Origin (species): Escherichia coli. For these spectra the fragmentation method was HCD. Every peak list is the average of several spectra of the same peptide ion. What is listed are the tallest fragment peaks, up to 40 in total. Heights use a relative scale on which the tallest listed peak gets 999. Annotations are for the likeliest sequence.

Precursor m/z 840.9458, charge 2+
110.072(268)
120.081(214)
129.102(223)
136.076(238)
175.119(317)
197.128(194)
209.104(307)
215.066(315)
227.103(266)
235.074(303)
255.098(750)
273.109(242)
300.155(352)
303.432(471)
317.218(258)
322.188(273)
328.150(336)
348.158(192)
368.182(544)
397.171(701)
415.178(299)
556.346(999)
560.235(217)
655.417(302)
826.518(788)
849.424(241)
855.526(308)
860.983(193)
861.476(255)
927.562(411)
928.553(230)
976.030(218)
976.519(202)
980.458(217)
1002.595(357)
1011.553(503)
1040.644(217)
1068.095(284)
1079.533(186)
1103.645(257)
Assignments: 120.081 -> imm. F, 129.102 -> y1-H2O, 136.076 -> imm. Y, 215.066 -> b2, 300.155 -> a3, 317.218 -> y3, 328.150 -> b3, 397.171 -> b4-H2O, 415.178 -> b4, 556.346 -> y6, 560.235 -> b5-H2O, 655.417 -> y7, 855.526 -> y9, 1002.595 -> y10, 1103.645 -> y11
Possible identities:
1) [+42.0106]-DGISYTFSIVPAALGK, probability 0.99
Modifications: acetylation on the N-terminus | Chemical formula: C78H121N17O24 | Intensity explained: 40% | Bond coverage: 9 of 15 | Taxon: Escherichia coli | Residues whose order the peaks leave open: D1-G2, S8-I9, P11-A13, L14-K16